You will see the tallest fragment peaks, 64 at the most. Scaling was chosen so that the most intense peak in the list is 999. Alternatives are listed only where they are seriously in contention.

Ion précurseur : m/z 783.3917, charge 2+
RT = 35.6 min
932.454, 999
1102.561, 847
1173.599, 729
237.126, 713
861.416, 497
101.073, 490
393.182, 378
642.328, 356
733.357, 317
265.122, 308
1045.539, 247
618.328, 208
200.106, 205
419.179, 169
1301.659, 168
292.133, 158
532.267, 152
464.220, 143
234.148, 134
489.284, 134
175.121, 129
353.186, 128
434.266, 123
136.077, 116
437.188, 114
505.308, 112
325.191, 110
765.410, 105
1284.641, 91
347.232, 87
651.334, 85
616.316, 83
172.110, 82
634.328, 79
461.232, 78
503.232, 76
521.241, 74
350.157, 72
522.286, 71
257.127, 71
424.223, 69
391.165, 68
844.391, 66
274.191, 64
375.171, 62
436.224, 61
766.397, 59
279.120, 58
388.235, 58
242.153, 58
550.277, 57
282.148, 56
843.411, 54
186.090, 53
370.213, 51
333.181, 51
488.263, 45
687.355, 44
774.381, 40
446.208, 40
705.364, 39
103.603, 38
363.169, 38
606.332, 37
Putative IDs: {"TYQAGLAQDETNVR": "secure"}
Modified residues: none; Calculated mass: 1564.7481 Da; Cleavages seen: 12 of 13; Stretches of unproven order: T1-Y2
Assigned peaks: 932.454 is y8+ | 1102.561 is y10+ | 1173.599 is y11+ | 237.126 is a2+ | 861.416 is y7+ | 101.073 is imm(Q) | 393.182 is b3+ | 642.328 is y12-H2O++ | 733.357 is y6+ | 265.122 is b2+ | 1045.539 is y9+ | 618.328 is y5+ | 200.106 is int(QA) | 1301.659 is y12+ | 292.133 is int(YQ) | 464.220 is b4+ | 489.284 is y4+ | 175.121 is y1+ | 136.077 is imm(Y) | 1284.641 is y12-NH3+ | 651.334 is y12++ | 616.316 is b6-H2O+ | 172.110 is int(QA-CO) | 634.328 is b6+ | 503.232 is b5-H2O+ | 521.241 is b5+ | 257.127 is int(QAG) | 844.391 is y7-NH3+ | 274.191 is y2+ | 375.171 is b3-H2O+ | 436.224 is a4+ | 388.235 is y3+ | 242.153 is int(AGL) | 843.411 is y7-H2O+ | 370.213 is int(QAGL) | 687.355 is b7-H2O+ | 774.381 is prec-H2O++ | 446.208 is b4-H2O+ | 705.364 is b7+ | 363.169 is int(YQA) | 606.332 is a6+

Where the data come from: Sample conditions: material: bacterial cells; medium: meat simulation medium; time: exponential growth phase. Proteins were proteolysed with trypsin. These are HCD spectra acquired on Q Exactive HF-X.